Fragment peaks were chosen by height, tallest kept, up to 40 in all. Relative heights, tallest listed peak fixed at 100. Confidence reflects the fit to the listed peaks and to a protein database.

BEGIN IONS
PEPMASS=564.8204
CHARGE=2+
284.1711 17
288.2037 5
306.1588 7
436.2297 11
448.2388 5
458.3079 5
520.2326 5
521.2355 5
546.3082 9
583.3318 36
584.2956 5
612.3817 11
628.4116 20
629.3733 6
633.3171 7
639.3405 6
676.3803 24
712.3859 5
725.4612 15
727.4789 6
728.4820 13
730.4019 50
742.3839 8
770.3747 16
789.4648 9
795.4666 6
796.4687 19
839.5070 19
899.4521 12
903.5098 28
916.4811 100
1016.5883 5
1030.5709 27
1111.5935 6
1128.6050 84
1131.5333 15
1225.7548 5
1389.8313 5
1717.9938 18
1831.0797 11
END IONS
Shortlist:
1. VIWFWLHK [0.99]
Modified residues: none | Calculated mass: 1127.6280 Da | Precursor mass error: -1.6 ppm | Bonds covered: 4 of 7 | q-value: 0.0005 | Observed mass: 1127.626 Da | Specificity: one end was not made by the enzyme | Residues the ladder does not order: V1-I2, W5-L6, H7-K8
Peak annotations: 284.1711 = y2, 583.3318 = y4, 730.4019 = y5, 916.4811 = y6, 546.3082 = b4, 899.4521 = y6-NH3, 520.2326 = internal-WFW, 584.2956 = internal-FWLH, 633.3171 = internal-IWFW

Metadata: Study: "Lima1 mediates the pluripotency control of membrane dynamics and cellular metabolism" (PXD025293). Sample source (organism): Mus musculus. The study examines the role of Lima1 in mouse embryos and pluripotent stem cells, including its control by the naive pluripotency circuit and its function in membrane blebbing and mitochondrial energetics. This proteomics dataset identifies potential Lima1 interactors by proximity-dependent biotinylation followed by enrichment of biotinylated peptides. Sample details: treatment: proximity-dependent biotinylation of Lima1 interactors; extract: anti-biotin antibody enrichment of biotinylated peptides. Digestion enzyme: trypsin. Mass spectrometer: timsTOF Pro. Fragments with a clear isotope pattern were recalculated as singly charged ions.